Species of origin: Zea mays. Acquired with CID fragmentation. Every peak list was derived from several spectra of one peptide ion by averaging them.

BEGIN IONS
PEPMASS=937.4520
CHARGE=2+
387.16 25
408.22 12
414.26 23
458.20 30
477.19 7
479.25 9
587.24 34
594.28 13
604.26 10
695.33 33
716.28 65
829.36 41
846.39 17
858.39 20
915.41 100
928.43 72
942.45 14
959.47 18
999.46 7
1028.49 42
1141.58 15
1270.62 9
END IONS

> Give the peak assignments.
| m/z | ion |
|---|---|
| 408.22 | y3 |
| 479.25 | y4 |
| 594.28 | y5 |
| 695.33 | y6 |
| 858.39 | y7 |
| 915.41 | y8 |
| 1028.49 | y9 |
| 1141.58 | y10 |
| 1270.62 | y11 |
| 604.26 | b5 |
| 846.39 | b7 |
| 959.47 | b8 |
| 387.16 | b3-NH3 |
| 587.24 | b5-NH3 |
| 716.28 | b6-NH3 |
| 829.36 | b7-NH3 |
| 942.45 | b8-NH3 |
| 999.46 | b9-NH3 |
| 928.43 | precursor-H2O++ |
| 477.19 | internal-FAEE |

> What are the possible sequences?
QQFAEELLGYTDAFNK
Probability: 99%

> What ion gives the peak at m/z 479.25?
The ion y4 accounts for m/z 479.25: the last 4 residues (AFNK), charge 1+.

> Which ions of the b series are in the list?
b5, b7 and b8.

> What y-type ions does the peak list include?
y3, y4, y5, y6, y7, y8, y9, y10 and y11.